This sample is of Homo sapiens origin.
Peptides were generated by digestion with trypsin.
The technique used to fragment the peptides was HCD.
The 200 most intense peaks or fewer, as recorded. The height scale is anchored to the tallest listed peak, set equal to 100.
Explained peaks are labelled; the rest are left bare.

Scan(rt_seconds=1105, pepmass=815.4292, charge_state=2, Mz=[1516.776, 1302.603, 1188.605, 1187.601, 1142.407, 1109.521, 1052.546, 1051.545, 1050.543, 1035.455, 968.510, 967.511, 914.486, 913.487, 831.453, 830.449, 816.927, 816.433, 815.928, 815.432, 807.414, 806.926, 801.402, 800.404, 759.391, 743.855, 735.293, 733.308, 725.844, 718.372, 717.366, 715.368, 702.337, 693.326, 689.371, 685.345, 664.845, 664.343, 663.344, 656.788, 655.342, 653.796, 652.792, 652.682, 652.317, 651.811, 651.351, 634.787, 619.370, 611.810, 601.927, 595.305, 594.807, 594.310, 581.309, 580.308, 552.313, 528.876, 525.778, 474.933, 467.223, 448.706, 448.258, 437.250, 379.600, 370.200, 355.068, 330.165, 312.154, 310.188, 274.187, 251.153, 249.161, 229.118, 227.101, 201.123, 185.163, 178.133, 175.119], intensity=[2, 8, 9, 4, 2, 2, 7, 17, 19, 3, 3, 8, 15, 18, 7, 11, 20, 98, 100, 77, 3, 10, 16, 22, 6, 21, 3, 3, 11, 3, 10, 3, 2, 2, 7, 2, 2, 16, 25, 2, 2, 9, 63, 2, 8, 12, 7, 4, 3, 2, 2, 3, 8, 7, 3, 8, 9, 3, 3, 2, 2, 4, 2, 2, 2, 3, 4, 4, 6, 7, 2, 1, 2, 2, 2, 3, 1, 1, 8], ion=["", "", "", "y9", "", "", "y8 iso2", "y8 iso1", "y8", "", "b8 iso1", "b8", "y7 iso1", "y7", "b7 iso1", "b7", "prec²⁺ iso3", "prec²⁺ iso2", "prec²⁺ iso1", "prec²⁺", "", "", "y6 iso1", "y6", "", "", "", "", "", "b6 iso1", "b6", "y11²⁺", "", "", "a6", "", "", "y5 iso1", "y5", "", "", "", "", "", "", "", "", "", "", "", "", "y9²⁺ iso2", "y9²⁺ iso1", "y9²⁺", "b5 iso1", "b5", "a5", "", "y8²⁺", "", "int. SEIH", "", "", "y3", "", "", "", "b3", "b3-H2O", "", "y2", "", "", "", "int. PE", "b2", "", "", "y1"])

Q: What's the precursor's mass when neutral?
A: Subtract 1.00728 from the m/z and multiply the result by 2: 1628.844 Da.

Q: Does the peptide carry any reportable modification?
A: No.

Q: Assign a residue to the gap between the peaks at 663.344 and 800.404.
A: gap=137.060; residue=histidine (H); residue mass=137.059

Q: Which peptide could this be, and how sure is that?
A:
1. LSEIHHLHPEYVR	99%

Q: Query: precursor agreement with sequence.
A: Calculated m/z 815.4284 implies an error of +0.9 ppm.

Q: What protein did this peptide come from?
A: Zinc finger CCCH-type antiviral protein 1 (ZC3HAV1, Q7Z2W4), residues 730 to 742.